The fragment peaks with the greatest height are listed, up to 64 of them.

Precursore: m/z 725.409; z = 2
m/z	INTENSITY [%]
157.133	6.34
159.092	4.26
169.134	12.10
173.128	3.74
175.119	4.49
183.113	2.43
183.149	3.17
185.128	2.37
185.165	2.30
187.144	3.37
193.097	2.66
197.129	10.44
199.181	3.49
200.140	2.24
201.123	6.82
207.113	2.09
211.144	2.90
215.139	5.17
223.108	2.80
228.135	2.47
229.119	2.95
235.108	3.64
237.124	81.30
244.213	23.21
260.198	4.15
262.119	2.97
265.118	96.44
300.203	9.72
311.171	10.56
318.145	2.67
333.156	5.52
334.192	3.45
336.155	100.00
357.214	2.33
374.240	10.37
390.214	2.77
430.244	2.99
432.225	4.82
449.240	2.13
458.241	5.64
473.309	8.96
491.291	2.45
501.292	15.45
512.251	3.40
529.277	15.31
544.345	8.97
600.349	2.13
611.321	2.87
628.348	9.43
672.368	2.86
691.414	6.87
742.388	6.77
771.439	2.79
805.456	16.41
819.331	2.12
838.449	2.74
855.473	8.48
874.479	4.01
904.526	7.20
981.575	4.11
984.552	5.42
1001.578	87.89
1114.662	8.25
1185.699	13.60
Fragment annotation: {"y2": 260.20, "y3": 374.24, "y4": 473.31, "y5": 544.35, "y6": 691.41, "y7": 805.46, "y8": 904.53, "y9": 1001.58, "y9 2+": 501.29, "y10": 1114.66, "y11": 1185.70, "b2": 265.12, "b3": 336.16, "b4": 449.24, "y3-NH3": 357.21, "y9-NH3": 984.55, "b3-H2O": 318.15, "a2": 237.12, "AL-CO internal": 157.13, "PV-CO internal": 169.13, "LP-CO internal": 183.15, "AL internal": 185.13, "PV internal": 197.13, "NL-CO internal": 200.14, "YA-CO internal": 207.11, "LP internal": 211.14, "NL internal": 228.14, "YA internal": 235.11, "NF internal": 262.12, "PVN internal": 311.17, "NFA internal": 333.16, "VNFA internal": 432.23, "PVNF internal": 458.24, "PVNFA internal": 529.28, "PVNFAV internal": 628.35}
Interpretation: TYALPVNFAVNLK
ID confidence: 0.99
Theoretical neutral mass: 1448.8028 Da | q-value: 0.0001 | Taxon: Entamoeba histolytica | Order not shown by the fragments: T1-Y2, L12-K13

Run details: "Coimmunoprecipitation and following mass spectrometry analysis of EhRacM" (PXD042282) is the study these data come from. This one is from Entamoeba histolytica HM-1:IMSS. Conditions of this sample: strain: HM-1:IMSS; material: trophozoites; genotype: empty vector (pEhEx-HA mock); treatment: DSP crosslinking; medium: BIS medium; extract: anti-HA co-immunoprecipitation eluate. Protease used: trypsin. Data were collected on Orbitrap Fusion Lumos.